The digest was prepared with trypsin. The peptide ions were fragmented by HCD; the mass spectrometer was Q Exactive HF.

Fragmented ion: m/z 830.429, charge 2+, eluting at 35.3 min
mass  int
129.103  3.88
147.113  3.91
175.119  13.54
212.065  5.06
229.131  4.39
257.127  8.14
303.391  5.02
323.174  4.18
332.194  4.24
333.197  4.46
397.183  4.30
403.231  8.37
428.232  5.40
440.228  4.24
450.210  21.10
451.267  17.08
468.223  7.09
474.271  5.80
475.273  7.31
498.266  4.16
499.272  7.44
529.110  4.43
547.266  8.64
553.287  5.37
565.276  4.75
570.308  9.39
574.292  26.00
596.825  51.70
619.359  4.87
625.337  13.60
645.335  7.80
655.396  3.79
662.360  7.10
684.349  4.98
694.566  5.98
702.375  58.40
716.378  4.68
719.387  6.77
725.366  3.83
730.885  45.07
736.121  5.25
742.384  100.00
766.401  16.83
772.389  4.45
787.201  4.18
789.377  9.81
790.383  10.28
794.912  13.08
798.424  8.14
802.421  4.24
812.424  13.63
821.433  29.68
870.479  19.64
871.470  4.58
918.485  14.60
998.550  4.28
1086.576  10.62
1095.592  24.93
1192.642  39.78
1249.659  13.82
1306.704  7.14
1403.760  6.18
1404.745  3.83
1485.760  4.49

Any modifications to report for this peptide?
Modifications to report: none.

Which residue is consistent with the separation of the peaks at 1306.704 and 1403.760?
The match is proline (P): gap 97.056, residue mass 97.053.

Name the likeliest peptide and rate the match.
- AGAGPGGPPQKPAPSSQR (99%)

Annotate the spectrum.
y1: 175.119
y5: 574.292
y6: 645.335
y7: 742.384
y8: 870.479
y9: 998.550
y10: 1095.592
y11: 1192.642
y11^2: 596.825
y12: 1249.659
y12^2: 625.337
y13: 1306.704
y14: 1403.760
y14^2: 702.375
y15^2: 730.885
y16^2: 766.401
y17^2: 794.912
b4: 257.127
b7: 468.223
b8: 565.276
b10: 790.383
b11: 918.485
b13: 1086.576
b17: 1485.760
y7-NH3: 725.366
b7-H2O: 450.210
b8-H2O: 547.266
b10-H2O: 772.389
b12-H2O^2: 499.272
a4: 229.131
a7: 440.228
precursor-H2O^2: 821.433
PPQ internal: 323.174
PPQK internal: 451.267
PPQKPA internal: 619.359

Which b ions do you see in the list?
b4, b7, b8, b10, b11, b13 and b17.

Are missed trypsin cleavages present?
None were missed.